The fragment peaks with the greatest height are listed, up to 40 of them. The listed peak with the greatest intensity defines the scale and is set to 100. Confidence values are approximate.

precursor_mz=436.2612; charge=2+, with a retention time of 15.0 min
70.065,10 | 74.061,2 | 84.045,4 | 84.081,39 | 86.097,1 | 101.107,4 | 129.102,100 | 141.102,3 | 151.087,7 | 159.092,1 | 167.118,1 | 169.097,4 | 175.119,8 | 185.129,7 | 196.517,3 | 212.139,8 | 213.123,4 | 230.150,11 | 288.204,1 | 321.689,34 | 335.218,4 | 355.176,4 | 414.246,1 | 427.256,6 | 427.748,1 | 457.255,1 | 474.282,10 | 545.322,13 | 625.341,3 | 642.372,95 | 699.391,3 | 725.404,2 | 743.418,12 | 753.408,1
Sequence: KTPAWLR
ID confidence: 99%
Monoisotopic mass: 870.5076 Da
Intensity explained: 68%
Bonds covered: 6 of 6
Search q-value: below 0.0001
Protein match: FAD dependent oxidoreductase domain-containing protein (SMACR_05463, A0A8S8ZLA0)
Residues: 166-172
Measured neutral mass: 870.508 Da
Marked peaks: 70.065: immonium P | 74.061: immonium T | 84.081: immonium K-NH3 | 86.097: immonium L/I | 101.107: a1+ | 141.102: internal PA-CO | 159.092: immonium W | 169.097: internal PA | 175.119: y1+ | 212.139: b2-H2O+ | 213.123: b2-NH3+ | 230.150: b2+ | 288.204: y2+ | 321.689: y5++ | 355.176: internal PAW | 427.256: parent-H2O++ | 427.748: parent-NH3++ | 457.255: y3-NH3+ | 474.282: y3+ | 545.322: y4+ | 625.341: y5-NH3+ | 642.372: y5+ | 725.404: y6-H2O+ | 743.418: y6+

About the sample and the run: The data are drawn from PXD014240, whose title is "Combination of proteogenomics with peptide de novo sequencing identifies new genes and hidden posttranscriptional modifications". This one is from Sordaria macrospora. Experimental condition: strain: R19027 (wild type); genotype: wild type; genome: PRJNA391581; material: mycelium; time: 7 days; medium: BMM liquid medium; method: trypsin digestion, pH 8. Proteolysis: trypsin.